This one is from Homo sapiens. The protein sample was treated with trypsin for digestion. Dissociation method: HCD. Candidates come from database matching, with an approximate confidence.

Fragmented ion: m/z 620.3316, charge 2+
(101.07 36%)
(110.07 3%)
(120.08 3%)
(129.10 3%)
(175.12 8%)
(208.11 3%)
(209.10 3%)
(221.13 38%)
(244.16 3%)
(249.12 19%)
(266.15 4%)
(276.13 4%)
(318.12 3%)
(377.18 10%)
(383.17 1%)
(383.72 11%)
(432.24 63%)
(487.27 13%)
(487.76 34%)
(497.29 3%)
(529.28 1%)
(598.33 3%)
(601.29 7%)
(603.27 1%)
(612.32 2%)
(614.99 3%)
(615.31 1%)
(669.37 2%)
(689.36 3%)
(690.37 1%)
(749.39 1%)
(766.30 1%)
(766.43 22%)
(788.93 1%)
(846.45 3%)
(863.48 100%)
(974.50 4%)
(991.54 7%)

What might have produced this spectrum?
TFQPPATGHKR (firm, 99%)

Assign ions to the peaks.
ion	m/z
y1	175.12
y5	598.33
y6	669.37
y7	766.43
y7^2	383.72
y8	863.48
y8^2	432.24
y9	991.54
b2	249.12
b3	377.18
y8-NH3	846.45
y9-NH3	974.50
y9-H2O^2	487.27
y9-NH3^2	487.76
a2	221.13
internal PPA	266.15
internal FQ	276.13
Imm-Q	101.07
Imm-H	110.07
Imm-F	120.08